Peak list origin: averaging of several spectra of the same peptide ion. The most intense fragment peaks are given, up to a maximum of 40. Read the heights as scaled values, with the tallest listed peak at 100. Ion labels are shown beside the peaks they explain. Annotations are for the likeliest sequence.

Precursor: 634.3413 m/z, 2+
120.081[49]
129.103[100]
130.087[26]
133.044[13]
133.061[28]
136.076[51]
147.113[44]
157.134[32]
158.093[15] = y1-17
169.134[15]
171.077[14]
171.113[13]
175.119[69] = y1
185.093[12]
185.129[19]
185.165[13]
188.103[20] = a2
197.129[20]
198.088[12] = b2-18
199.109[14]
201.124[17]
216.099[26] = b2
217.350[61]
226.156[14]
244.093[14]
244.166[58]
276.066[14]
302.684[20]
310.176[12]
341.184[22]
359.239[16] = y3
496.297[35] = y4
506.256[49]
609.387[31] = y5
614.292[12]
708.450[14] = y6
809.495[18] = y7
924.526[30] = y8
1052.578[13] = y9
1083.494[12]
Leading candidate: NTQDTVIHALR, 99%
PTMs: none
Calculated monoisotopic mass: 1266.6680 Da
Intensity explained: 28%
Bonds covered: 8 of 10
Protein: Deferrochelatase (efeB, P31545)
Position in protein: 184-194
Stretches of unproven order: N1-T2, A9-L10

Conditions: The sample originates from Escherichia coli. Fragmentation mode: HCD.